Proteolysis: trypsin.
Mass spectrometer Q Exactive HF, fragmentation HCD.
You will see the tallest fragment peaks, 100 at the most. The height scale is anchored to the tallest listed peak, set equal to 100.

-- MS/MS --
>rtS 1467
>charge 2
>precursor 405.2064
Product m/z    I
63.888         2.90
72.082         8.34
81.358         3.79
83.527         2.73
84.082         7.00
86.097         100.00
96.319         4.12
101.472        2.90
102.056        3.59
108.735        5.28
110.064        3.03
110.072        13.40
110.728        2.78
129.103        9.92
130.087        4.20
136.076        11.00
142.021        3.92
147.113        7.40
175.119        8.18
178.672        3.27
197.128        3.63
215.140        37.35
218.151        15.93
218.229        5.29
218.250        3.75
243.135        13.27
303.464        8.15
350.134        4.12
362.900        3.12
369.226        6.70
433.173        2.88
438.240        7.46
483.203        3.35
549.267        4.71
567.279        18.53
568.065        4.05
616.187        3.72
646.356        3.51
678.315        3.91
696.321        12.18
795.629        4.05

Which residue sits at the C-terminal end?
K, that is, lysine.

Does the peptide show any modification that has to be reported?
Nope.

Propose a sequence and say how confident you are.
{"LEEGYAK": "almost certain, 99%"}

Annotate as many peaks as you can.
147.113: y1
218.151: y2
438.240: y4
567.279: y5
696.321: y6
243.135: b2
129.103: y1-H2O
130.087: y1-NH3
549.267: y5-H2O
678.315: y6-H2O
215.140: a2
350.134: int(EGY)
84.082: K-NH3 immonium
86.097: L/I immonium
102.056: E immonium
136.076: Y immonium

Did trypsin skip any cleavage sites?
No site was missed.

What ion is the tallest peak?
m/z 86.097 is assigned as L/I immonium, that is, the immonium ion of leucine or isoleucine.